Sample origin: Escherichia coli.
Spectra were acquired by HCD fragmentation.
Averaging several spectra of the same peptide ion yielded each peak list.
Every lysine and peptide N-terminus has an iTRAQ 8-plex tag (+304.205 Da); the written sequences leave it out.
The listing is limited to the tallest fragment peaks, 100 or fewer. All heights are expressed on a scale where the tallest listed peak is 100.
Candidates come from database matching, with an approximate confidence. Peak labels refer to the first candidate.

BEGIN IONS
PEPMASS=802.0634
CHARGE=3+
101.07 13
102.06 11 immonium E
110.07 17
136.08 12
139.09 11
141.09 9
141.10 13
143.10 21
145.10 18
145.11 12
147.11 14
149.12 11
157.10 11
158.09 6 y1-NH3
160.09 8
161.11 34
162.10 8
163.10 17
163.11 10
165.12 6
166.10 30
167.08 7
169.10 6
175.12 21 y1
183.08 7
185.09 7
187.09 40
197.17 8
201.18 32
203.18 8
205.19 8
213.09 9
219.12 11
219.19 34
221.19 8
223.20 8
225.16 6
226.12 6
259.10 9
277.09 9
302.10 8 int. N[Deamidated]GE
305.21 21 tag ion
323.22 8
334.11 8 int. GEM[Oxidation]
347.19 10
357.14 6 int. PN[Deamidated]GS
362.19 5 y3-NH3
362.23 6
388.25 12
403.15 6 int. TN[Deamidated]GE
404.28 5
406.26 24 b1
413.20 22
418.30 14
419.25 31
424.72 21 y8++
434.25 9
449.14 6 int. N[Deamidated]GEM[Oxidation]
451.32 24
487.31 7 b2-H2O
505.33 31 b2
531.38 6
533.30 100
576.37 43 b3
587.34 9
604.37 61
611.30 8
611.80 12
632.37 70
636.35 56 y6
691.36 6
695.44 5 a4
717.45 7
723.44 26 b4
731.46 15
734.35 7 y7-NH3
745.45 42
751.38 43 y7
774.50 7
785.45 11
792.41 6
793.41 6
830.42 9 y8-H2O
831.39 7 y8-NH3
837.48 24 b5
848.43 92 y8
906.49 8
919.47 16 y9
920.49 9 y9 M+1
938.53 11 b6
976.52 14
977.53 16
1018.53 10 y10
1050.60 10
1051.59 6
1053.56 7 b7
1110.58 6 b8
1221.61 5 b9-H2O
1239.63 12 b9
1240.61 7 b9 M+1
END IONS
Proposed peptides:
1) TVAFNTN[Deamidated]GEM[Oxidation]VAPN[Deamidated]GSIGFR	99%
PTMs: deamidation on N7, oxidation on M10 and deamidation on N14
Elemental formula: C97[13C]7H162N27[15N]O35S
Calculated mass: 2403.1683 Da
Share of listed intensity explained: 35%
Backbone bonds with an ion: 15 of 19
Taxon: Escherichia coli